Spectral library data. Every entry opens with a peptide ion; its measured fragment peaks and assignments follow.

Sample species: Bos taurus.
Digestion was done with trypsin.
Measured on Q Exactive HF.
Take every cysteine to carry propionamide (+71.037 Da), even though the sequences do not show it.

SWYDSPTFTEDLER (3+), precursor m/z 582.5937
120.0812 999 Imm-F
121.2078 169
129.1026 226
130.0864 180
132.0811 210
134.3984 169
136.0752 552 Imm-Y
143.1179 184
144.3484 188
157.5305 166
166.6288 176
173.0563 221
175.1188 599 y1
187.0873 350
197.3288 184
215.1379 240 internal-LE-CO
239.5223 195
243.1329 211 internal-LE
246.1237 828 a2
272.1244 484
274.1186 562 b2
300.1573 235
303.5640 336
417.2446 256 y3
442.2755 463
532.2678 446 y4
543.3266 212
630.3843 411
661.3101 563 y5
761.0973 177
762.3571 649 y6
892.5118 277
940.8520 324
1010.4597 202 y8
Est. probability: 0.99